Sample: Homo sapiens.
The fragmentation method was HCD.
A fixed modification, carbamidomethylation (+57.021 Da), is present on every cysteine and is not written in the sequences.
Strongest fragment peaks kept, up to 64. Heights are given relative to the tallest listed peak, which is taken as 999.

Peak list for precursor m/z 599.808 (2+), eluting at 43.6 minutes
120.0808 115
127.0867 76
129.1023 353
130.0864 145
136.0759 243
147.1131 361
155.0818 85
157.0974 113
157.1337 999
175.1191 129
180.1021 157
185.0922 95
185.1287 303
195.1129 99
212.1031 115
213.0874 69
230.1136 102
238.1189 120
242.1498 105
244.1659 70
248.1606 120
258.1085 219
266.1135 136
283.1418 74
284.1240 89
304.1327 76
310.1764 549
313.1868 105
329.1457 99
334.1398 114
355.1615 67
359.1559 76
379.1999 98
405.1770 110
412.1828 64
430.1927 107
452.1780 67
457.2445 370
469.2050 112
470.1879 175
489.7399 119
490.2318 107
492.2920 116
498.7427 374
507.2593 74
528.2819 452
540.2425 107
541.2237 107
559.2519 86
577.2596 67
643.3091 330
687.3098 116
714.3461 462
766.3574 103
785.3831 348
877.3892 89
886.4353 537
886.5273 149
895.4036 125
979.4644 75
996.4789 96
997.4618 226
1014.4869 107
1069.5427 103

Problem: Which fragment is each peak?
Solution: 147.1131 -> y1 +K, 310.1764 -> y2 +Y, 457.2445 -> y3 +F, 528.2819 -> y4 +A, 643.3091 -> y5 +D, 714.3461 -> y6 +A, 785.3831 -> y7 +A, 886.4353 -> y8 +T, 1014.4869 -> y9 +Q, 185.1287 -> b2 +AL, 313.1868 -> b3 +Q, 129.1023 -> y1-H2O, 130.0864 -> y1-NH3, 996.4789 -> y9-H2O, 997.4618 -> y9-NH3, 498.7427 -> y9-H2O^2+, 157.1337 -> a2, 212.1031 -> int QT-H2O, 230.1136 -> int QT, 242.1498 -> int LQ, 258.1085 -> int AAD, 329.1457 -> int AADA, 334.1398 -> int DAF, 359.1559 -> int TAAD, 405.1770 -> int ADAF, 120.0808 -> imm. F, 136.0759 -> imm. Y

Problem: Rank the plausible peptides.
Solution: ALQTAADAFYK (99%)

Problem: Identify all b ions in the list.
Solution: b2 and b3.